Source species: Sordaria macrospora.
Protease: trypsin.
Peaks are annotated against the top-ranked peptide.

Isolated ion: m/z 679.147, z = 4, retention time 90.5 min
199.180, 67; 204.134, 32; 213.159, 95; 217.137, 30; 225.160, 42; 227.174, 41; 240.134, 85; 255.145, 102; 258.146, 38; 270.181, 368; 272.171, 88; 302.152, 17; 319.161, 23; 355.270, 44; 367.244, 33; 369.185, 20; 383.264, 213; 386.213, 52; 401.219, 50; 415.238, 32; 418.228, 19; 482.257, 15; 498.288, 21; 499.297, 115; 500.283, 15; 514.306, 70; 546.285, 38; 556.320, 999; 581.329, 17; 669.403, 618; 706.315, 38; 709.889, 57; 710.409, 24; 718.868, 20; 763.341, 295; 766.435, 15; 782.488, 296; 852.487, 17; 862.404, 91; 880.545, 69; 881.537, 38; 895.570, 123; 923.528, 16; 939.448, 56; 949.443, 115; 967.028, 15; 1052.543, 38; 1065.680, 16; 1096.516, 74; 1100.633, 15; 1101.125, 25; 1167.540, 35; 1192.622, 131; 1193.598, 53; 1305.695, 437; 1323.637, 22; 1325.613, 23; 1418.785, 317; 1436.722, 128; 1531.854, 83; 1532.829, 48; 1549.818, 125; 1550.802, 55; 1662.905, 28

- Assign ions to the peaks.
  y2 +PR at 272.171 | y3 +N at 386.213 | y4 +L at 499.297 | y5 +G at 556.320 | y6 +L at 669.403 | y7 +L at 782.488 | y8 +L at 895.570 | y10 +GI at 1065.680 | y20++ at 1100.633 | b3 +AVV at 270.181 | b4 +I at 383.264 | b5 +M at 514.306 | b8 +PIR at 880.545 | y2-NH3 at 255.145 | y3-NH3 at 369.185 | a4 at 355.270 | int(IL-CO) at 199.180 | int(VI) at 213.159 | int(IL) at 227.174 | int(MGI) at 302.152 | int(PIR) at 367.244 | int(MGIL) at 415.238 | int(MPIR) at 498.288 | y20++ isotope at 1101.125

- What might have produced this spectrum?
  AVVIMPIRPPKEDAMGILLLGLNPR
Assignment confidence: 99%
Other contenders: nothing close
Likely co-fragmented peptide: GTVLEVLGTAFSVGC(cam)QVDGK (3+), giving y2 at 204.134 | b3 at 258.146 | y3 at 319.161 | y4 at 418.228 | y5 at 546.285 | y6 at 706.315 | y7 at 763.341 | y8 at 862.404 | y9 at 949.443 | y11 at 1167.540 | y13 at 1325.613